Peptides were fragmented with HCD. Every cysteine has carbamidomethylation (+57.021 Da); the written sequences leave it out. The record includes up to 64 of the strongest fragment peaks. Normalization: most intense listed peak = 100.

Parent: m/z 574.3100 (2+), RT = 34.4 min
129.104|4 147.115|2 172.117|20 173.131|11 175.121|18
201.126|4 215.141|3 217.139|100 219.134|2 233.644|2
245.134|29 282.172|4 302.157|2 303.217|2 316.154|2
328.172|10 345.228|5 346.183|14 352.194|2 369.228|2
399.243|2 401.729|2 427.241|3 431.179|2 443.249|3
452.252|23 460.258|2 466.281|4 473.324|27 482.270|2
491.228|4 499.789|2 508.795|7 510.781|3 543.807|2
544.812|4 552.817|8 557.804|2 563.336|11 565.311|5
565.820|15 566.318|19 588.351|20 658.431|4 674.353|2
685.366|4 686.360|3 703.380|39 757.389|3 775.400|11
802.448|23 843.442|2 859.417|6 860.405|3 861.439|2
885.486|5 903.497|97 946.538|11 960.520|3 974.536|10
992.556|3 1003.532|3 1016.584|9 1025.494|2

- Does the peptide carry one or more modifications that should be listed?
  No.

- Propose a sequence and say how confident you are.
  MITVDDGIRK, probability 90%

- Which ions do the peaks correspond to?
  147.115	y1
303.217	y2
473.324	y4
588.351	y5
703.380	y6
352.194	y6^2
802.448	y7
401.729	y7^2
903.497	y8
452.252	y8^2
1016.584	y9
508.795	y9^2
245.134	b2
346.183	b3
129.104	y1-H2O
685.366	y6-H2O
686.360	y6-NH3
885.486	y8-H2O
443.249	y8-H2O^2
499.789	y9-H2O^2
328.172	b3-H2O
427.241	b4-H2O
217.139	a2
565.311	p-H2O^2
173.131	internal TV-CO
201.126	internal TV
215.141	internal IT
316.154	internal TVD
431.179	internal TVDD

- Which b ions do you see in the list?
  b2 and b3.

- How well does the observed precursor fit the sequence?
  Using the theoretical m/z of 574.3106, one obtains an error of -1.1 ppm.